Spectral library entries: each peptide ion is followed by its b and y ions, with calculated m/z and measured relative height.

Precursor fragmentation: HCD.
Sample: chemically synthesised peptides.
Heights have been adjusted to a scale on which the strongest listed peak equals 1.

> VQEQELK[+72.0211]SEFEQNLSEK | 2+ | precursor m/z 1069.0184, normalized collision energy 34
(147.113 0.11) = y1+;(228.134 0.63) = b2+;(276.155 0.06) = y2+;(357.177 0.25) = b3+;
(363.187 0.33) = y3+;(476.271 0.22) = y4+;(485.235 0.12) = b4+;(590.314 0.28) = y5+;
(614.278 0.14) = b5+;(718.373 0.20) = y6+;(727.362 0.05) = b6+;(847.416 0.26) = y7+;
(927.478 0.04) = b7+;(994.484 0.30) = y8+;(1123.527 0.23) = y9+;(1210.559 1.00) = y10+;
(1410.675 0.47) = y11+;(1523.759 0.25) = y12+;(1652.801 0.13) = y13+;(1909.903 0.05) = y15+

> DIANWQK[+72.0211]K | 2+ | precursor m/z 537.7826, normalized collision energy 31
(147.113 0.43) = y1+;(229.118 0.77) = b2+;(300.155 0.15) = b3+;(331.187 0.04) = y4++;
(347.229 0.50) = y2+;(388.208 0.04) = y5++;(414.198 0.08) = b4+;(475.287 0.23) = y3+;
(600.278 0.02) = b5+;(661.367 0.39) = y4+;(728.336 0.02) = b6+;(775.410 0.42) = y5+;
(846.447 1.00) = y6+

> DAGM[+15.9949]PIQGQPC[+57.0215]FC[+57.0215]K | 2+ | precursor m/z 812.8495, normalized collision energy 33
(147.113 0.11) = y1+;(187.071 0.23) = b2+;(244.093 1.00) = b3+;(391.128 0.28) = b4+;
(488.181 0.03) = b5+;(601.265 0.05) = b6+

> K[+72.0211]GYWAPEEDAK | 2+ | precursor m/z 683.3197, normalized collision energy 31
(147.113 0.94) = y1+;(218.150 0.23) = y2+;(258.145 0.96) = b2+;(333.177 0.16) = y3+;
(388.192 0.12) = b6++;(421.208 1.00) = b3+;(462.219 0.01) = y4+;(517.235 0.04) = b8++;
(591.262 0.12) = y5+;(610.267 0.37) = b10++;(678.325 0.28) = b5+;(688.315 0.86) = y6+;
(759.352 0.52) = y7+;(775.377 0.01) = b6+;(945.431 0.51) = y8+;(1108.495 0.01) = y9+;
(1165.516 0.39) = y10+

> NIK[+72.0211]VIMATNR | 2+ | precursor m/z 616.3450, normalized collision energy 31
(175.119 0.37) = y1+;(228.134 0.24) = b2+;(289.162 0.05) = y2+;(390.210 0.11) = y3+;
(428.250 0.67) = b3+;(461.247 0.22) = y4+;(527.319 0.13) = b4+;(529.289 0.02) = b9++;
(559.324 0.02) = y9++;(592.287 0.41) = y5+;(640.403 0.05) = b5+;(705.371 1.00) = y6+;
(771.443 0.01) = b6+;(804.440 0.81) = y7+;(842.480 0.01) = b7+;(943.528 0.01) = b8+;
(1004.556 0.86) = y8+

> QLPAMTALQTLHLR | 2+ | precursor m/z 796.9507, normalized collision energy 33
(175.119 1.00) = y1+;(242.150 0.80) = b2+;(339.203 0.23) = b3+;(425.262 0.31) = y3+;
(639.394 0.26) = y5+;(767.452 0.67) = y6+;(880.536 0.65) = y7+;(951.573 0.81) = y8+;
(1052.621 0.87) = y9+;(1183.662 0.36) = y10+;(1351.751 0.76) = y12+

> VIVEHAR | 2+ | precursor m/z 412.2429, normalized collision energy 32
(175.119 0.09) = y1+;(213.160 0.36) = b2+;(246.156 0.05) = y2+;(256.632 0.03) = y4++;
(306.167 0.24) = y5++;(312.228 0.03) = b3+;(362.709 0.17) = y6++;(383.215 0.21) = y3+;
(441.271 0.01) = b4+;(512.258 0.36) = y4+;(578.330 0.01) = b5+;(611.326 1.00) = y5+;
(649.367 0.01) = b6+;(724.410 0.17) = y6+

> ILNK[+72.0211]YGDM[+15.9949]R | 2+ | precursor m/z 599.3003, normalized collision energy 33
(175.119 0.26) = y1+;(227.175 0.49) = b2+;(322.154 0.61) = y2+;(341.218 0.23) = b3+;
(429.195 0.14) = y6++;(437.181 0.11) = y3+;(486.216 0.10) = y7++;(494.203 0.60) = y4+;
(541.334 0.13) = b4+;(542.758 0.05) = y8++;(657.266 1.00) = y5+;(857.382 0.42) = y6+;
(971.425 0.87) = y7+;(1084.509 0.22) = y8+

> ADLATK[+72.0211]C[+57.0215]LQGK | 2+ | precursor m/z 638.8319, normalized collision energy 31
(147.113 0.61) = y1+;(187.071 0.37) = b2+;(204.134 0.76) = y2+;(300.155 1.00) = b3+;
(332.193 0.39) = y3+;(371.193 0.19) = b4+;(416.697 0.02) = b7++;(445.277 0.27) = y4+;
(472.240 0.11) = b5+;(473.239 0.03) = b8++;(489.258 0.01) = y8++;(565.779 0.06) = b10++;
(672.356 0.05) = b6+;(945.471 0.04) = b8+;(977.508 0.01) = y8+;(1130.551 0.03) = b10+

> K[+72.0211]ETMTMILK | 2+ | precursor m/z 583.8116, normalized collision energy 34
(147.113 1.00) = y1+;(260.197 0.33) = y2+;(330.166 0.36) = b2+;(373.281 0.20) = y3+;
(419.232 0.21) = y7++;(431.214 0.35) = b3+;(504.321 0.15) = y4+;(605.369 0.23) = y5+;
(663.302 0.06) = b5+;(736.410 0.17) = y6+;(794.342 0.06) = b6+;(837.457 0.89) = y7+;
(966.500 0.49) = y8+

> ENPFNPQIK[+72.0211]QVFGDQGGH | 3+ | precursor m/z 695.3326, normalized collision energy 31
(213.098 0.27) = y2+;(244.093 0.53) = b2+;(270.120 0.37) = y3+;(341.146 0.07) = b3+;
(398.178 0.08) = y4+;(513.205 0.18) = y5+;(570.227 0.92) = y6+;(570.788 0.08) = b9++;
(572.773 0.05) = y10++;(602.257 0.21) = b5+;(717.295 1.00) = y7+;(741.870 0.41) = y13++;
(816.363 0.41) = y8+;(827.368 0.16) = b7+;(872.426 0.03) = y15++;(940.452 0.09) = b8+;
(944.422 0.15) = y9+;(1140.568 0.05) = b9+;(1144.538 0.14) = y10+;(1257.622 0.08) = y11+;
(1268.627 0.04) = b10+

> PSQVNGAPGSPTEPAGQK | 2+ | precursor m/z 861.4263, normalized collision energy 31
(147.113 0.05) = y1+;(185.092 0.05) = b2+;(275.171 0.02) = y2+;(313.151 0.36) = b3+;
(332.193 0.04) = y3+;(403.230 0.01) = y4+;(412.219 0.16) = b4+;(500.283 0.48) = y5+;
(526.262 0.07) = b5+;(534.770 0.02) = y11++;(570.288 0.01) = y12++;(583.283 0.03) = b6+;
(629.325 0.03) = y6+;(654.321 0.09) = b7+;(730.373 0.02) = y7+;(808.395 0.01) = b9+;
(827.426 0.18) = y8+;(895.427 0.04) = b10+;(914.458 0.04) = y9+;(971.479 0.06) = y10+;
(1068.532 1.00) = y11+;(1139.569 0.05) = y12+;(1196.591 0.10) = y13+;(1222.570 0.02) = b13+;
(1310.634 0.16) = y14+;(1409.702 0.05) = y15+;(1624.792 0.01) = y17+

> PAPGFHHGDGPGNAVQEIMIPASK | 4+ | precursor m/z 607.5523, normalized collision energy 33
(147.113 0.08) = y1+;(169.097 0.18) = b2+;(234.145 0.14) = y2+;(266.150 0.01) = b3+;
(305.182 0.05) = y3+;(323.171 0.01) = b4+;(325.147 0.01) = b10+++;(376.505 0.01) = b12+++;
(402.235 1.00) = y4+;(414.520 0.10) = b13+++;(438.199 0.07) = b14+++;(470.240 0.01) = b5+;
(471.222 0.01) = b15+++;(487.217 0.07) = b10++;(508.776 0.01) = y9++;(515.319 0.17) = y5+;
(535.744 0.01) = b11++;(556.922 0.01) = b17+++;(564.255 0.16) = b12++;(621.276 0.56) = b13++;
(646.359 0.28) = y6+;(656.794 0.60) = b14++;(706.329 0.11) = b15++;(744.358 0.05) = b7+;
(759.443 0.18) = y7+;(770.358 0.08) = b16++;(834.879 0.11) = b17++;(888.486 0.19) = y8+;
(891.421 0.03) = b18++;(916.406 0.05) = b9+;(973.427 0.03) = b10+;(1016.544 0.16) = y9+;
(1115.613 0.01) = y10+;(1127.502 0.02) = b12+;(1241.545 0.01) = b13+;(1312.582 0.02) = b14+;
(1411.650 0.02) = b15+

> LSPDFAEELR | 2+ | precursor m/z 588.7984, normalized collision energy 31
(175.119 0.63) = y1+;(201.123 0.30) = b2+;(288.203 0.28) = y2+;(298.176 0.01) = b3+;
(382.701 0.01) = y6++;(417.246 0.14) = y3+;(488.740 1.00) = y8++;(546.288 0.20) = y4+;
(617.325 0.49) = y5+;(764.394 0.70) = y6+;(879.421 0.50) = y7+;(889.394 0.02) = b8+;
(976.473 0.29) = y8+;(1063.505 0.01) = y9+